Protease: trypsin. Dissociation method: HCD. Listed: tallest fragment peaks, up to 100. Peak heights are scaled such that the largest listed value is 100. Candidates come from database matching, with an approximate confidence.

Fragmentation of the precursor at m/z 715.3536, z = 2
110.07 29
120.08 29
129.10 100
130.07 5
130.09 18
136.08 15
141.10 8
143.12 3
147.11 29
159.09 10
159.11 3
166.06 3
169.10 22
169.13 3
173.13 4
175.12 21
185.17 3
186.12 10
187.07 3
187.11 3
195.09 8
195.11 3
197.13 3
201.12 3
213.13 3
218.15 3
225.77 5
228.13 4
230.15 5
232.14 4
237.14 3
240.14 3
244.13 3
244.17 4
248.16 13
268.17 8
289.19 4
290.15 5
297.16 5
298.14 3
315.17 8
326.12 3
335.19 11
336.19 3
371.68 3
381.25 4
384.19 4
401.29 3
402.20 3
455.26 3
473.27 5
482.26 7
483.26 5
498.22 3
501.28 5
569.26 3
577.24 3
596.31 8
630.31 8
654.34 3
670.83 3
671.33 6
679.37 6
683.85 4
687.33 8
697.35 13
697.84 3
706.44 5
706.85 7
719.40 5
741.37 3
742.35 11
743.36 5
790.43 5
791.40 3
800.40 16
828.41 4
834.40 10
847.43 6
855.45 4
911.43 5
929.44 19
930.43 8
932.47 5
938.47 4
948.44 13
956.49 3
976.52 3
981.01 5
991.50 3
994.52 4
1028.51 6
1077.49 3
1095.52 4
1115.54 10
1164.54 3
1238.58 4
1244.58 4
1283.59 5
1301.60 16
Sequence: KGESVEGFNFSTK
Probability correct: 99%
Also possible: none found
Calculated mass: 1428.6885 Da; Mass error: +2.9 ppm; Matched intensity: 58%; Bond coverage: 12 of 12; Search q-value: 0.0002; Observed mass: 1428.693 Da
Peak identities: 147.11 y(1) | 248.16 y(2) | 335.19 y(3) | 482.26 y(4) | 596.31 y(5) | 743.36 y(6) | 800.40 y(7) | 929.44 y(8) | 1028.51 y(9) | 1115.54 y(10) | 1244.58 y(11) | 1301.60 y(12) | 186.12 b(2) | 315.17 b(3) | 402.20 b(4) | 630.31 b(6) | 687.33 b(7) | 834.40 b(8) | 948.44 b(9) | 1095.52 b(10) | 1283.59 b(12) | 129.10 y(1)-H2O | 130.09 y(1)-NH3 | 230.15 y(2)-H2O | 911.43 y(8)-H2O | 169.10 b(2)-NH3 | 297.16 b(3)-H2O | 298.14 b(3)-NH3 | 384.19 b(4)-H2O | 483.26 b(5)-H2O | 930.43 b(9)-H2O | 1077.49 b(10)-H2O | 1164.54 b(11)-H2O | 706.85 parent-NH3++ | 159.11 internal-SV-CO | 187.07 internal-GE | 187.11 internal-SV | 120.08 immonium F